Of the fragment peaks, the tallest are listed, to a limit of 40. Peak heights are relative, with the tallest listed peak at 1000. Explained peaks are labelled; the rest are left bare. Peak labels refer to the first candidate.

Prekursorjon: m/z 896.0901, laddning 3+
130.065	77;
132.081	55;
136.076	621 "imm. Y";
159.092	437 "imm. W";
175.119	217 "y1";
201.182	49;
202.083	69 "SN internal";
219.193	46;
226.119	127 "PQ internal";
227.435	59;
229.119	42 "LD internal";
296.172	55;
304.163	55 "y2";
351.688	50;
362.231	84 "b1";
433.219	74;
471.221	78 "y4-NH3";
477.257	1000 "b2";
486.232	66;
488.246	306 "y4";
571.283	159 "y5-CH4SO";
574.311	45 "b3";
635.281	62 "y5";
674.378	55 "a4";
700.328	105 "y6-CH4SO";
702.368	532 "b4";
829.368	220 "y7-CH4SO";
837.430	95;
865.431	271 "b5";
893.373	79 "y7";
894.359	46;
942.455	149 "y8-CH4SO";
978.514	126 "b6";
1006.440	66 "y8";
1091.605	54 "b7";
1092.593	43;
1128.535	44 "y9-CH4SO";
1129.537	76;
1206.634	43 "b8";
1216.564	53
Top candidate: [iTRAQ8plex]-GDPQYLLDSNSWIEEM[Oxidation]PSER (high)
Calculated monoisotopic mass: 2685.2535 Da; Bond coverage: 14 of 19; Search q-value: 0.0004; Measured neutral mass: 2685.248 Da

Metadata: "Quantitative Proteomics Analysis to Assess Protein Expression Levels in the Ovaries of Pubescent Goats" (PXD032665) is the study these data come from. The sample was obtained from Capra hircus. Conditions of this sample: strain: Anhui white goat; material: ovary; itraq mix: prepubertal and pubertal ovaries. The proteins underwent trypsin digestion. Acquired on Q Exactive HF.